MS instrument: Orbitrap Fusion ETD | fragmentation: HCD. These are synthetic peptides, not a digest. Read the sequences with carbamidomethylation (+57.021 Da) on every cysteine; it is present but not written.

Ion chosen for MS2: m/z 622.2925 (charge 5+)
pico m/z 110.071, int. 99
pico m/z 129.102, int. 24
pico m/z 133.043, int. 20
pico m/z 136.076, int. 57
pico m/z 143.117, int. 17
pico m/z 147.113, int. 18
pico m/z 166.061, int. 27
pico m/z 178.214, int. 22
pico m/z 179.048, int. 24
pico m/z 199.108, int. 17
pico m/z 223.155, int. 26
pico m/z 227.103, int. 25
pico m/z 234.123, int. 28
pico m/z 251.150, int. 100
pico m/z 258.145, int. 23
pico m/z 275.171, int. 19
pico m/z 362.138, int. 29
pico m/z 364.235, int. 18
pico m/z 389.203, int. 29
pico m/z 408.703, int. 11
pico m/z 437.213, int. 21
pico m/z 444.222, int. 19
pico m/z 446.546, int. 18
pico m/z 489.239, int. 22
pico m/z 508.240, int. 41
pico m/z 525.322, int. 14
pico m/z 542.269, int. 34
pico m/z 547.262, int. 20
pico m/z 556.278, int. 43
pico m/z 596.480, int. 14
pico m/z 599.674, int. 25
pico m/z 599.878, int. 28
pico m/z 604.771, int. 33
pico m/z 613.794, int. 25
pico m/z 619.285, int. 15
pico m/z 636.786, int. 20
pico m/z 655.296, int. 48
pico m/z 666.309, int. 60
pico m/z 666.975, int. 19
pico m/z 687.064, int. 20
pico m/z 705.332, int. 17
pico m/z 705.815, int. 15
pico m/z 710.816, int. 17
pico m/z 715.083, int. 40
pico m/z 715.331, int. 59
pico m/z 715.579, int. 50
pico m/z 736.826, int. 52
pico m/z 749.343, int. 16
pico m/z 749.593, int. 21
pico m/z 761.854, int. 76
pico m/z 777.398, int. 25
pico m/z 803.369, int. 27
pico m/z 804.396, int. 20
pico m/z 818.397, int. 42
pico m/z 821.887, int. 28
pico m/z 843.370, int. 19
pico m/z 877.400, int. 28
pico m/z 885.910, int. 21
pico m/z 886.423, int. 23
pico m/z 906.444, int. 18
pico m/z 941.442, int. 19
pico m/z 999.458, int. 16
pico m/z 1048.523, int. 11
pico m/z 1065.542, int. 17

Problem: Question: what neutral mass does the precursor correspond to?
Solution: Using (m/z − 1.00728) × 5, the mass is 3106.426 Da.

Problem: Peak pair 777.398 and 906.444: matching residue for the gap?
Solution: The spacing of 129.046 matches glutamate (E), whose residue mass is 129.043.

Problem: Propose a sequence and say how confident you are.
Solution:
1. LHLAEHDGTHPEQGLYTCAAEHDLHQK (confidence 99%)

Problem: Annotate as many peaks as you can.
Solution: 147.113 is y1 +K; 275.171 is y2 +Q; 525.322 is y4 +LH; 777.398 is y6 +HD; 389.203 is y6^2+; 906.444 is y7 +E; 489.239 is y8^2+ +A; 1048.523 is y9 +A; 655.296 is y11^2+ +TC; 736.826 is y12^2+ +Y; 821.887 is y14^2+ +GL; 885.910 is y15^2+ +Q; 666.309 is y17^3+ +PE; 599.674 is y26^5+; 251.150 is b2 +LH; 364.235 is b3 +L; 408.703 is b7^2+; 437.213 is b8^2+ +G; 446.546 is b12^3+; 761.854 is b14^2+ +QG; 508.240 is b14^3+; 818.397 is b15^2+ +L; 129.102 is y1-18; 258.145 is y2-17; 877.400 is y15-17^2+; 547.262 is b10-18^2+; 941.442 is b17-18^2+; 223.155 is a2; 199.108 is int(PE-28); 227.103 is int(PE); 110.071 is immonium H; 133.043 is immonium C(cam); 136.076 is immonium Y; 599.878 is y26^5+ M+1; 886.423 is y15^2+ M+1